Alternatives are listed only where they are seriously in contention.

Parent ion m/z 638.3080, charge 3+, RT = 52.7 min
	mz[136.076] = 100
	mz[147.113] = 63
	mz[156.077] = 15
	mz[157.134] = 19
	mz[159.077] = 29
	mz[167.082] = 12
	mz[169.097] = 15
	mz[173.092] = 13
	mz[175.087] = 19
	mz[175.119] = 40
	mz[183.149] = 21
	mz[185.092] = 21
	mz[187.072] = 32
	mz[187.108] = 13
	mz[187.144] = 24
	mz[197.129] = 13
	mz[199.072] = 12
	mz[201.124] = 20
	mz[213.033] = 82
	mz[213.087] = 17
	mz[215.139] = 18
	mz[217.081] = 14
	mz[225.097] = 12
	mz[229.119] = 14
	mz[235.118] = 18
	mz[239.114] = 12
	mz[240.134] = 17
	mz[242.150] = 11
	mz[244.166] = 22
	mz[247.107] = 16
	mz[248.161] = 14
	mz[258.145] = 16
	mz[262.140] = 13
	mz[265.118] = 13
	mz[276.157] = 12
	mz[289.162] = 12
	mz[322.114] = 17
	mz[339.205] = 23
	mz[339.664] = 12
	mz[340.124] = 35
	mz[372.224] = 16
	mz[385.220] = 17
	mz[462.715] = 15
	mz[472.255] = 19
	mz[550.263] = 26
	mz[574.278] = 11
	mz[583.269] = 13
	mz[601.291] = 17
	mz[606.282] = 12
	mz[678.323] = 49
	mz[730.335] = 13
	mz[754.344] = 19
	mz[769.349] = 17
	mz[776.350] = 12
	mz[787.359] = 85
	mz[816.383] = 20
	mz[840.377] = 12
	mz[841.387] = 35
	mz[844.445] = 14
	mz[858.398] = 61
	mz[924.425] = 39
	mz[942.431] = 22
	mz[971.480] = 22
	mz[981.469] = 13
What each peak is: y1 +K at 147.113; y2 +T at 248.161; y3 +H at 385.220; y4 +S at 472.255; y5 +E at 601.291; y6 +E at 730.335; y7 +G at 787.359; y8 +A at 858.398; y9 +L at 971.480; b3 +SDH at 340.124; b5 +PI at 550.263; b6 +Q at 678.323; b6^2 at 339.664; b7 +Y at 841.387; b8 +T at 942.431; y7-18 at 769.349; y8-18 at 840.377; b3-18 at 322.114; b8-18 at 924.425; b8-18^2 at 462.715; internal GE-28 at 159.077; internal GE at 187.072; internal TL-28 at 187.144; internal TL-18 at 197.129; internal ES-18 at 199.072; internal TL at 215.139; internal ES at 217.081; internal SH at 225.097; internal HP at 235.118; internal HT at 239.114; internal IQ at 242.150; internal YT-18 at 247.107; internal YT at 265.118; internal PIQ at 339.205; immonium Y at 136.076
Potential peptides:
#1 SDHPIQYTLAGEESHTK [99%]
Modified residues: none; Precursor error: +3.1 ppm; Bond coverage: 13 of 16; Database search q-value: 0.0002; Organism: Caenorhabditis elegans; Measured neutral mass: 1911.902 Da

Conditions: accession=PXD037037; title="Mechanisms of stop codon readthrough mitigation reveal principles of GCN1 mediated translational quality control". The study covers Caenorhabditis elegans and Homo sapiens. The protease here was trypsin. Which instrument and fragmentation? Q Exactive HF and HCD.